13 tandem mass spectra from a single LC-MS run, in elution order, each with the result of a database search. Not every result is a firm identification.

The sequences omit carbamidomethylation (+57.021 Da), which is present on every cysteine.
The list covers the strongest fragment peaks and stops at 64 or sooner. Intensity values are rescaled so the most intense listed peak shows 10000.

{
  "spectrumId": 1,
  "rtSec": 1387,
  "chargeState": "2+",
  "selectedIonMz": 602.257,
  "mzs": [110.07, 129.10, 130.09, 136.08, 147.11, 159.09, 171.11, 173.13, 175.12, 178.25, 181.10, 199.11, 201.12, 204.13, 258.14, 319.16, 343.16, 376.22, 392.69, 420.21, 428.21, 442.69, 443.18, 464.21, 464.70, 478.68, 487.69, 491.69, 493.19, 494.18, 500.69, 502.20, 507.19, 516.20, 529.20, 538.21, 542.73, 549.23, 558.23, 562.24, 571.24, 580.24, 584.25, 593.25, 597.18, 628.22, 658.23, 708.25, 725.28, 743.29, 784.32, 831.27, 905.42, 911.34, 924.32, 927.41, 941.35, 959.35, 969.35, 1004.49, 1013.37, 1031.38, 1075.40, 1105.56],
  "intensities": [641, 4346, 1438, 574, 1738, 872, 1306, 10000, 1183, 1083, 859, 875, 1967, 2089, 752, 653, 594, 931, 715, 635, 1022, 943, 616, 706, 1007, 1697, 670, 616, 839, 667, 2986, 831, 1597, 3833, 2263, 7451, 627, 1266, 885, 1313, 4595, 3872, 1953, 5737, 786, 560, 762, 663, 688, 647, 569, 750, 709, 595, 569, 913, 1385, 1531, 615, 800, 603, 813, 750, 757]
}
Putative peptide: TVSESEITDGK with a calcium ion in place of two protons (+37.947 Da); the site is not settled [strong]
Interpreted peaks: 173.13 is a2; 593.25 is precursor-18(2+); 129.10 is y1-18; 204.13 is y2; 201.12 is b2; 147.11 is y1; 130.09 is y1-17; 493.19 is y9-18(2+); 502.20 is y9(2+); 258.14 is y5-18(2+); 319.16 is y3; 420.21 is y4; 542.73 is y10-18(2+); 784.32 is b7

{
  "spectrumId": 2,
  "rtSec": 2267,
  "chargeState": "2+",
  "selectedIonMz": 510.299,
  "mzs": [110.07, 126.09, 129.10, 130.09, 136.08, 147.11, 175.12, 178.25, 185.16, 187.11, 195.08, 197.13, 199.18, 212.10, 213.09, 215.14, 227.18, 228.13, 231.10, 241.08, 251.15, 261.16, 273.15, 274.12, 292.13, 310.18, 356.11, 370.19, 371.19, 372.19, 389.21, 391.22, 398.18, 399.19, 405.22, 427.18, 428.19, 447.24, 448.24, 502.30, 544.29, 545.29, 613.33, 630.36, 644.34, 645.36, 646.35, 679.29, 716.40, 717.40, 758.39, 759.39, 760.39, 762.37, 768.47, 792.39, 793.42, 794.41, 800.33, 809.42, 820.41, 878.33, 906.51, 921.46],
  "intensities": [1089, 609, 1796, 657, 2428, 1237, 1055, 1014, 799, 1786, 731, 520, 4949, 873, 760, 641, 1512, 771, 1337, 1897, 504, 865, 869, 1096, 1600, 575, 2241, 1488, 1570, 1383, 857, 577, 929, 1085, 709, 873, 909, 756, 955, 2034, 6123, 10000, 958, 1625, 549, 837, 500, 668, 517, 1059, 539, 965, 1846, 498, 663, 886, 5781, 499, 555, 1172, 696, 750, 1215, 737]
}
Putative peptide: LLYQIQNK [very strong]
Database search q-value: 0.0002 | Residues whose order the peaks leave open: none
Interpreted peaks: 793.42 is y6; 199.18 is a2; 136.08 is imm Y; 502.30 is y4; 129.10 is y1-18; 630.36 is y5; 227.18 is b2; 372.19 is y3-17; 147.11 is y1; 906.51 is y7; 613.33 is y5-17; 261.16 is y2; 389.21 is y3; 405.22 is int LYQ; 130.09 is y1-17

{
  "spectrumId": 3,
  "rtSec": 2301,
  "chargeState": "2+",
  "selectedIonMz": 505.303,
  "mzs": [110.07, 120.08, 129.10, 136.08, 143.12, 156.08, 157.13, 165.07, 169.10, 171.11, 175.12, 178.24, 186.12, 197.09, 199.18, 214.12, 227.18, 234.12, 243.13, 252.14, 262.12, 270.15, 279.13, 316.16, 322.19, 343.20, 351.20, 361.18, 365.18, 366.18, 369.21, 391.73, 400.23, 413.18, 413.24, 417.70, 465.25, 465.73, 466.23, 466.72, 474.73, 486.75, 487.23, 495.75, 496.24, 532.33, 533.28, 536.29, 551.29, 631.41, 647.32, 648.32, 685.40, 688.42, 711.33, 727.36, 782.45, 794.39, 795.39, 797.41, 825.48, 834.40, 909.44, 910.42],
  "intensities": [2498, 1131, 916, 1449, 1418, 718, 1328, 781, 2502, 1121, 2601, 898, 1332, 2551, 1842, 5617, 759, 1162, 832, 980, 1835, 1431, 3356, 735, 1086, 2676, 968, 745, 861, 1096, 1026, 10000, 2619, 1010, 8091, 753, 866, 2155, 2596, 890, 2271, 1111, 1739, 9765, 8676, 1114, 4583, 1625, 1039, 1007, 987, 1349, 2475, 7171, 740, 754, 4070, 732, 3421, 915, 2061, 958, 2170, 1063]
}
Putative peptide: ALHGVIMLR [very strong]
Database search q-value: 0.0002 | Residues whose order the peaks leave open: A1-L2, I6-L8
Interpreted peaks: 413.24 is y7(2+); 688.42 is y6; 175.12 is y1; 110.07 is imm H; 825.48 is y7; 157.13 is a2; 532.33 is y4; 322.19 is b3; 631.41 is y5

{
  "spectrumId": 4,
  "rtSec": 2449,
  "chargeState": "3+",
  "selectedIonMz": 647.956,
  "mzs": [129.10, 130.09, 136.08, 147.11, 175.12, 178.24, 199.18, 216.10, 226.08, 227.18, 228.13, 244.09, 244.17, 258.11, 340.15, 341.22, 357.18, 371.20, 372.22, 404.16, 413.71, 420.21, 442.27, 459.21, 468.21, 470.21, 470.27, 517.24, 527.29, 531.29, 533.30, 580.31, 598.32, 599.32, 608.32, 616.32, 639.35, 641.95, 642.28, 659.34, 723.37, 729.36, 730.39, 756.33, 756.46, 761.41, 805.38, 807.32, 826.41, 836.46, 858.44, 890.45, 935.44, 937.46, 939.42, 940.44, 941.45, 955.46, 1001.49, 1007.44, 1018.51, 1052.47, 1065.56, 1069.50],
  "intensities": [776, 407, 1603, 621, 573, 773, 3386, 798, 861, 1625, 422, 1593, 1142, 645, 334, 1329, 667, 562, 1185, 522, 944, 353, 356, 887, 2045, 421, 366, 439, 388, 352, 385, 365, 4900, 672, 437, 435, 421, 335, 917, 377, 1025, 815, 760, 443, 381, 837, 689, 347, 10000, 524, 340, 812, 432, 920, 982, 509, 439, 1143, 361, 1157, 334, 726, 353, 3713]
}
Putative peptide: RVDGVYDSDPEINPEAK, carrying a calcium ion in place of two protons (+37.947 Da) at an undetermined site [weak]
Interpreted peaks: 468.21 is y8(2+); 136.08 is imm Y; 1007.44 is b9; 642.28 is precursor-17(3+); 459.21 is y8-18(2+); 129.10 is y1-18; 805.38 is b7; 147.11 is y1; 371.20 is b3; 130.09 is y1-17; 527.29 is b5; 641.95 is precursor-18(3+)

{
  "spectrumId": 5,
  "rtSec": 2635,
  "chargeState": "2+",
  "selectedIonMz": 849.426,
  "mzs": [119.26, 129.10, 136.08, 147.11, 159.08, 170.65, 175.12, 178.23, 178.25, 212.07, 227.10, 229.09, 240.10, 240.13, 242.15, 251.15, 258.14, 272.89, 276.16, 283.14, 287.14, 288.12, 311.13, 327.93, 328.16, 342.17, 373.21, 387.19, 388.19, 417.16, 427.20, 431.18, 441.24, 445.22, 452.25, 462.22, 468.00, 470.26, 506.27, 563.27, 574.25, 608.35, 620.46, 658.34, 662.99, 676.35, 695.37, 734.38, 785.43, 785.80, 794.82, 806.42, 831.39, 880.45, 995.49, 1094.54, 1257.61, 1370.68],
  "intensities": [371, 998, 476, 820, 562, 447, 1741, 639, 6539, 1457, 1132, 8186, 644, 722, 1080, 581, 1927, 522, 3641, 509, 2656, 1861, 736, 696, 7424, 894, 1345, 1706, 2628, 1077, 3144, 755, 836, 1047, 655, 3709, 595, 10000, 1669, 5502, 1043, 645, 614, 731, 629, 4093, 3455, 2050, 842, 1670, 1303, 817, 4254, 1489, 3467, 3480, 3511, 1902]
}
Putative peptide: NNVLYVN(deam)GQPQPPEK [very strong]
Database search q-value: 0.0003 | Residues whose order the peaks leave open: G8-Q9, P10-Q11
Interpreted peaks: 470.26 is y4; 229.09 is b2; 328.16 is b3; 276.16 is y2; 1257.61 is y11; 1094.54 is y10; 995.49 is y9; 695.37 is y6; 258.14 is y2-18; 1370.68 is y12; 880.45 is y8; 212.07 is b2-17; 373.21 is y3; 227.10 is int PE; 129.10 is y1-18; 441.24 is b4; 147.11 is y1; 806.42 is y7-17; 311.13 is b3-17; 452.25 is y4-18; 283.14 is int GQP; 136.08 is imm Y

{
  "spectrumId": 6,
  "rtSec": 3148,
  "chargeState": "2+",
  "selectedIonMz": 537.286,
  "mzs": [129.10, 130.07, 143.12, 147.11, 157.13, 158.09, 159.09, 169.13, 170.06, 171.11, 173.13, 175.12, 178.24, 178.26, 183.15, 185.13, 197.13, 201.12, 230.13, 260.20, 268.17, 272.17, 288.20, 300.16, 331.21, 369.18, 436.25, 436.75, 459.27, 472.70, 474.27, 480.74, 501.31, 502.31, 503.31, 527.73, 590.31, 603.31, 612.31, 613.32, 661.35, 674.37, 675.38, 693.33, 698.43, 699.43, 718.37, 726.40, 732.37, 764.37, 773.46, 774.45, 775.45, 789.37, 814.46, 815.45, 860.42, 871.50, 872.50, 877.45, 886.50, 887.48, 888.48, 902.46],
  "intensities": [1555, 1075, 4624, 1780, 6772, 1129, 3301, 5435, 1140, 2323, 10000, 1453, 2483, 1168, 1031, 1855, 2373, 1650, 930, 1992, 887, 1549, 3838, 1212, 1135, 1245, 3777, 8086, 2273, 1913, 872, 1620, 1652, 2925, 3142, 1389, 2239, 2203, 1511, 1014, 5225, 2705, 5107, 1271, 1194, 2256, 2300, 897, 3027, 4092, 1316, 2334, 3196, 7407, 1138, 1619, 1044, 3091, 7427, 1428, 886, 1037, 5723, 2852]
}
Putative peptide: GILGEEADLR via the M+1 peak [very strong]
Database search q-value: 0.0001 | Residues whose order the peaks leave open: G1-I2, G4-E5, A7-D8
Interpreted peaks: 789.37 is y7; 143.12 is a2; 288.20 is y2; 902.46 is y8; 171.11 is b2; 603.31 is y5; 175.12 is y1; 158.09 is y1-17; 474.27 is y4

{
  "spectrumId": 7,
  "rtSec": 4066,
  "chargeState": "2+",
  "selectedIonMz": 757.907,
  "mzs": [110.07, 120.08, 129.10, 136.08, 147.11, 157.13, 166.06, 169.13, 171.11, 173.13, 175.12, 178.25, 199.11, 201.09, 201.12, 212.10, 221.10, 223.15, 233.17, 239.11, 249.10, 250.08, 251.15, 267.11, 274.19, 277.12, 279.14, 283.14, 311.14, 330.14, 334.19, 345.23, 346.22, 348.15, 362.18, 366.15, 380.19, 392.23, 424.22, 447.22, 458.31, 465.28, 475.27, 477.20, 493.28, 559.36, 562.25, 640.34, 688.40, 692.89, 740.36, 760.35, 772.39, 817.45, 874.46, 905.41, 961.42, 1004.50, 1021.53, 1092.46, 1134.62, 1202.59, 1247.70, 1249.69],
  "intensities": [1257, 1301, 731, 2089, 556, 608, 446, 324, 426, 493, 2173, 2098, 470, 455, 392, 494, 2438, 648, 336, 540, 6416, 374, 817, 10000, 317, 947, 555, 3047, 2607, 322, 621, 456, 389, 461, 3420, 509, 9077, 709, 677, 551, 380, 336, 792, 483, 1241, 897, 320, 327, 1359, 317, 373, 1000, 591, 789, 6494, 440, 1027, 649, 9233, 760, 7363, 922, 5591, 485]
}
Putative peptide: EHLLFGEETLAVR via the M+1 peak [very strong]
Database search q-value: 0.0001 | Residues whose order the peaks leave open: none
Interpreted peaks: 267.11 is b2; 1021.53 is y9; 380.19 is b3; 1134.62 is y10; 874.46 is y8; 249.10 is b2-18; 1247.70 is y11; 362.18 is b3-18; 175.12 is y1; 688.40 is y6; 120.08 is imm F; 110.07 is imm H; 493.28 is b4; 559.36 is y5; 251.15 is int HL; 475.27 is b4-18; 817.45 is y7; 1004.50 is y9-17; 223.15 is int HL-28; 239.11 is a2; 345.23 is y3; 171.11 is int AV; 458.31 is y4; 465.28 is a4; 640.34 is b5; 274.19 is y2; 692.89 is y12(2+)

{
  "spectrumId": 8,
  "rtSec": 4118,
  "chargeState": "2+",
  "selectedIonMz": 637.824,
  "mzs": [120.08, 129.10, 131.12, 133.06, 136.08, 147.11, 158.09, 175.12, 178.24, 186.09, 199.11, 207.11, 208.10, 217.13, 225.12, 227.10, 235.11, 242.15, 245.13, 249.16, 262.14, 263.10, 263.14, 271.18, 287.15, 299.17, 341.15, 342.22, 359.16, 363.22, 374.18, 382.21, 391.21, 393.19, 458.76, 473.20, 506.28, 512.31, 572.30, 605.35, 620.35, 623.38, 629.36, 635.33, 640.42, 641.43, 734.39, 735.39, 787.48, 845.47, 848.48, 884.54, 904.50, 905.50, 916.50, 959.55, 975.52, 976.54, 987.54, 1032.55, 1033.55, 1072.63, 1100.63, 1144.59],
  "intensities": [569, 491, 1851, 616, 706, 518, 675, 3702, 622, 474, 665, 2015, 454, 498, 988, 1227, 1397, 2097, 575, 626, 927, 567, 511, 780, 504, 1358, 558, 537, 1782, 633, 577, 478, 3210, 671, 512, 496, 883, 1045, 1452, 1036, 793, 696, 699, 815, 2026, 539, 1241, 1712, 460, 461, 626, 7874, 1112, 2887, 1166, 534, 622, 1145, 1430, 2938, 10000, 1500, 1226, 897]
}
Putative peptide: YLANALGVNPEN [weak]
Interpreted peaks: 359.16 is y3; 916.50 is b9; 136.08 is imm Y; 249.16 is a2; 133.06 is y1; 341.15 is y3-18; 473.20 is y4

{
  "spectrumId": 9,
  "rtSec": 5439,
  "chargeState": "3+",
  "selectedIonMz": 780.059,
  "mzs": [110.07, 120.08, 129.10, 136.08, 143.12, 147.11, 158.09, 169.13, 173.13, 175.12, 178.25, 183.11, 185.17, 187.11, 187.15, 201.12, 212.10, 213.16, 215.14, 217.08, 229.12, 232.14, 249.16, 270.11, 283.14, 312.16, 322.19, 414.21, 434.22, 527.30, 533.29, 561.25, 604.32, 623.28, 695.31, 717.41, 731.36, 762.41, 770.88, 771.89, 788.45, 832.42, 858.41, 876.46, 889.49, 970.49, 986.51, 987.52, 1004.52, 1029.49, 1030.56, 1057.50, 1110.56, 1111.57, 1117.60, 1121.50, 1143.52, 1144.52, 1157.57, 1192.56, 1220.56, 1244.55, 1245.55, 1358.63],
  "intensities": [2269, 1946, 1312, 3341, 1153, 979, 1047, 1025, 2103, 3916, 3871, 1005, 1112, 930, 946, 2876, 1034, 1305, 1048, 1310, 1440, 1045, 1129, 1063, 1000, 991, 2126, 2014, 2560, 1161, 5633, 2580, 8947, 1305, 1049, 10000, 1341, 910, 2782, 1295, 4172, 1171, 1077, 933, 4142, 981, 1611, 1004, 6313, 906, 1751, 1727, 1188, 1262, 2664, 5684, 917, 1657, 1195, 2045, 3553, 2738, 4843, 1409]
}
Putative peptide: YIHLGM(ox)TSSDVLDTALAVQMR via the M+1 peak [very strong]
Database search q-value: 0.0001 | Residues whose order the peaks leave open: Y1-H3, G5-M6, T7-D10, Q19-M20
Interpreted peaks: 717.41 is y6; 604.32 is y5; 1004.52 is y9; 1121.50 is b10; 533.29 is y4; 788.45 is y7; 889.49 is y8; 175.12 is y1; 1220.56 is b11; 136.08 is imm Y; 201.12 is int LD-28; 1117.60 is y10; 561.25 is b10(2+); 434.22 is y3; 110.07 is imm H; 1192.56 is a11; 414.21 is b3; 1057.50 is b10-64; 986.51 is y9-18; 229.12 is int LD; 731.36 is b6; 217.08 is int DT; 213.16 is int VL; 527.30 is b4; 249.16 is a2; 185.17 is int VL-28; 858.41 is b16-18(2+); 158.09 is y1-17

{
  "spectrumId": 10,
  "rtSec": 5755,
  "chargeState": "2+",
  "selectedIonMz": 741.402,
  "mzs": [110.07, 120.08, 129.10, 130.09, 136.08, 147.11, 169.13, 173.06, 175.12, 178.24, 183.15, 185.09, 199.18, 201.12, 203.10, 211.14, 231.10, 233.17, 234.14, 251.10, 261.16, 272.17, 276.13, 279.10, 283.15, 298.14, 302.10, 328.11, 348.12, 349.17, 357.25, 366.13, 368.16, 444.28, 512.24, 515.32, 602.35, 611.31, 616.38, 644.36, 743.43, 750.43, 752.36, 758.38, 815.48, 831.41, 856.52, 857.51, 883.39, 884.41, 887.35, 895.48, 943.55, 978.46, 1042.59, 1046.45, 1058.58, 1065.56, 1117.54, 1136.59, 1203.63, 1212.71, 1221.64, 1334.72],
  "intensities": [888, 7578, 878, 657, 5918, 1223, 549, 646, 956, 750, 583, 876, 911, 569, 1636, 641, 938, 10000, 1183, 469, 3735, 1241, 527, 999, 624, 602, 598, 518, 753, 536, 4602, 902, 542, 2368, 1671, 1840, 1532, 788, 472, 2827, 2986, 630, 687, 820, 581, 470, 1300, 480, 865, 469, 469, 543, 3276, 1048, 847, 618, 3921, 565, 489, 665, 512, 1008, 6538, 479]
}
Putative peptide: FLYDSLVEASPLK [very strong]
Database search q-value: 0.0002 | Residues whose order the peaks leave open: P11-L12
Interpreted peaks: 233.17 is a2; 120.08 is imm F; 1221.64 is y11; 136.08 is imm Y; 357.25 is y3; 1058.58 is y10; 261.16 is b2; 943.55 is y9; 743.43 is y7; 644.36 is y6; 444.28 is y4; 515.32 is y5; 856.52 is y8; 147.11 is y1; 279.10 is int YD; 366.13 is int YDS; 129.10 is y1-18; 185.09 is int SP; 348.12 is int YDS-18; 130.09 is y1-17; 211.14 is int PL; 183.15 is int PL-28; 201.12 is int SL; 1203.63 is y11-18; 1334.72 is y12; 251.10 is int YD-28

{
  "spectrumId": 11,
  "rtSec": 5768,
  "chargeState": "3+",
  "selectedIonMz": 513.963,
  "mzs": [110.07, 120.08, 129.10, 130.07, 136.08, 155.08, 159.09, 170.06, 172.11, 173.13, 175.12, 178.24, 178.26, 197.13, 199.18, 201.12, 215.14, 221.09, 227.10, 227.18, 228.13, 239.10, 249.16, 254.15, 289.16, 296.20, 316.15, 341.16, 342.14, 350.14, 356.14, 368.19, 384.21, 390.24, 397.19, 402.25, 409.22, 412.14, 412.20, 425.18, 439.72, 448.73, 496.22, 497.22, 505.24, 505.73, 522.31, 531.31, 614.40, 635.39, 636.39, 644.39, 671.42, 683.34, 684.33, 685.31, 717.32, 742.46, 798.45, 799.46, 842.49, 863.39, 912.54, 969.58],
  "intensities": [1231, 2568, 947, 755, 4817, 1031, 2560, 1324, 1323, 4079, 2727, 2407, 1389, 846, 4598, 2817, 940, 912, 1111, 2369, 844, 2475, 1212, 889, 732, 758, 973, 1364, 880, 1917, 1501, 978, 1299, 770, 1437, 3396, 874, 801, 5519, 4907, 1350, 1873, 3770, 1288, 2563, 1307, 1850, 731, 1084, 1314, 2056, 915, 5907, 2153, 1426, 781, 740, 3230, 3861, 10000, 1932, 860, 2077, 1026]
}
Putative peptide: SLDPGVNLAGVILNR via the M+2 peak [very strong]
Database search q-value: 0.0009 | Residues whose order the peaks leave open: S1-L2, P4-V6, V11-I12
Interpreted peaks: 671.42 is y6; 173.13 is a2; 402.25 is y3; 742.46 is y7; 201.12 is b2; 175.12 is y1; 683.34 is b7; 614.40 is y5; 969.58 is y9; 368.19 is int PGVN; 316.15 is b3; 254.15 is int PGV; 228.13 is int AGV; 289.16 is y2

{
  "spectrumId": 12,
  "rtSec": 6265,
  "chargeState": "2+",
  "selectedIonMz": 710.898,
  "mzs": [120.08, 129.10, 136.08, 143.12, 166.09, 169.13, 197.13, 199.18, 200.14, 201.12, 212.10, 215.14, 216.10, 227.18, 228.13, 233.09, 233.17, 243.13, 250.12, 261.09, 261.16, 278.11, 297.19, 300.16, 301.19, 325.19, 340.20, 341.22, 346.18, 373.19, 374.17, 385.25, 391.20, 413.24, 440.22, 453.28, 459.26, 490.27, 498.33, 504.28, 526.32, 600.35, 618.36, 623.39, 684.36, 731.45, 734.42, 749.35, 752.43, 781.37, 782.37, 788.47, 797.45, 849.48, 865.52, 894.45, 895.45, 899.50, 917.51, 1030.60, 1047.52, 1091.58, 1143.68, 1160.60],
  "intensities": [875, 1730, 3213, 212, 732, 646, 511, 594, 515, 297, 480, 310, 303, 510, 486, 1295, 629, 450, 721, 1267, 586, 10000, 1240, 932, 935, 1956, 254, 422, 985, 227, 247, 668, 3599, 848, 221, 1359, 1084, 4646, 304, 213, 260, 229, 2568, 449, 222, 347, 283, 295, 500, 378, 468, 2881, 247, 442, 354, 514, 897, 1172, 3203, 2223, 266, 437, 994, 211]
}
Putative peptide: YNLLEGIKPGGIF [very strong]
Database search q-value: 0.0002 | Protein match: Pyruvate:ferredoxin oxidoreductase (Moth_0064, Q2RMD6) | Residues whose order the peaks leave open: Y1-N2, P9-I12
Interpreted peaks: 278.11 is b2; 490.27 is y5; 391.20 is b3; 136.08 is imm Y; 917.51 is y9; 788.47 is y8; 618.36 is y6; 1030.60 is y10; 325.19 is int PGGI; 261.09 is b2-17; 899.50 is y9-18; 459.26 is y9(2+); 1143.68 is y11; 300.16 is int LEG; 120.08 is imm F; 413.24 is int LLEG; 166.09 is y1; 250.12 is a2; 199.18 is int LL-28; 261.16 is y2-18; 200.14 is int NL-28; 227.18 is int LL; 228.13 is int NL; 212.10 is int PGG; 243.13 is int LE; 341.22 is int NLL; 731.45 is y7; 215.14 is int LE-28; 340.20 is int KPGG; 374.17 is b3-17; 373.19 is b3-18; 504.28 is b4

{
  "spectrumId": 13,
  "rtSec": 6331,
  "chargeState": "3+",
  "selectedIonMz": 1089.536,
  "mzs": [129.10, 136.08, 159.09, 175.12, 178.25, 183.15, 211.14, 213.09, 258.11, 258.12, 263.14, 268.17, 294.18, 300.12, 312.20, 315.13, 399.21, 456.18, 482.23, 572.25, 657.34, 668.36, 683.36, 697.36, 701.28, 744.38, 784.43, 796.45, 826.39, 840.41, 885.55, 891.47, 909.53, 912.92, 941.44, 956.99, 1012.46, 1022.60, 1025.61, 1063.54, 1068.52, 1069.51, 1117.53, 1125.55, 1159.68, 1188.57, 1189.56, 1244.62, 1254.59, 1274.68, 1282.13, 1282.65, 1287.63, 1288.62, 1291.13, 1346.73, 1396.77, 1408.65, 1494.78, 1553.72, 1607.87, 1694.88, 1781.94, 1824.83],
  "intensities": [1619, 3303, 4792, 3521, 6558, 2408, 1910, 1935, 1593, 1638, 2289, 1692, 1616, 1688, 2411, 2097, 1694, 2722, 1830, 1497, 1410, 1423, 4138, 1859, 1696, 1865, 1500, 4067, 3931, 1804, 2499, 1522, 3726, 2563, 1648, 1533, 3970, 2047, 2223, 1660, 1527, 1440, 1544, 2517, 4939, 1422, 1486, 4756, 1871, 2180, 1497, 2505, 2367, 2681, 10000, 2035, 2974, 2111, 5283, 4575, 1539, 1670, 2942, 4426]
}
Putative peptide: AWQEGLPGWDNMVSSLGYDHLIINAVSHR via the M+1 peak [very strong]
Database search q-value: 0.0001 | Residues whose order the peaks leave open: A1-W2, Q3-G5, P7-D10, N11-V13, G17-Y18, N24-V26, S27-H28
Interpreted peaks: 1291.13 is y23(2+); 1494.78 is y13; 1159.68 is y10; 159.09 is imm W; 683.36 is y6; 796.45 is y7; 909.53 is y8; 175.12 is y1; 136.08 is imm Y; 1781.94 is y16; 456.18 is int PGWD; 1274.68 is y11; 315.13 is int QEG; 1022.60 is y9; 399.21 is y3; 268.17 is int GLP; 1694.88 is y15; 1063.54 is y19(2+); 258.12 is b2; 1607.87 is y14; 891.47 is y16(2+); 572.25 is b5; 1282.13 is y23-18(2+)

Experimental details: The sample is from Moorella thermoacetica ATCC 39073. Sample conditions: strain: ATCC 39073. Proteins were cut into peptides with trypsin. Instrument: Orbitrap Fusion Lumos, HCD.